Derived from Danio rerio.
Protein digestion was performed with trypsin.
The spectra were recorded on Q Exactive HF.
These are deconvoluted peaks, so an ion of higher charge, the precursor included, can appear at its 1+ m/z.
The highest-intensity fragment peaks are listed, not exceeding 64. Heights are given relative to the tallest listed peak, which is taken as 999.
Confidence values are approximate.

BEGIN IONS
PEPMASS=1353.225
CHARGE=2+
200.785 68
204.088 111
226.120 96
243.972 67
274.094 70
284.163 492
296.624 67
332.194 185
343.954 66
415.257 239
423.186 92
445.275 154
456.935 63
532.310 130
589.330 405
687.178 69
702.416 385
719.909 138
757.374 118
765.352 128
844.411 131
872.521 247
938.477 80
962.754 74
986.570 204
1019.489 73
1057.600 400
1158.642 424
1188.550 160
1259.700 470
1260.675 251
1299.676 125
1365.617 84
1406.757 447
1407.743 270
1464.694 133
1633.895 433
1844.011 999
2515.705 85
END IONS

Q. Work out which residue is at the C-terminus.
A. K, lysine.

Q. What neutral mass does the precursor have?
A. 2704.435 Da [(m/z − 1.00728) × 2].

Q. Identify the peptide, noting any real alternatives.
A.
1. STLITDGSSPINLFTTANGLLGSLQGK (0.99)

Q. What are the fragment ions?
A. 1844.011 (y18) | 284.163 (b3-H2O) | 1259.700 (y13) | 1406.757 (y14) | 1633.895 (y16) | 1158.642 (y12) | 589.330 (y6) | 1057.600 (y11) | 702.416 (y7) | 872.521 (y9) | 415.257 (b4) | 986.570 (y10) | 332.194 (y3) | 445.275 (y4) | 844.411 (b9-H2O) | 532.310 (y5) | 1299.676 (b13) | 757.374 (b8-H2O)

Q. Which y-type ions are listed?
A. y3, y4, y5, y6, y7, y9, y10, y11, y12, y13, y14, y16 and y18.

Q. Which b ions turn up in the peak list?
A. b4 and b13.

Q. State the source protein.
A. Major vault protein (mvp, Q6P3L0), residues 833 to 859.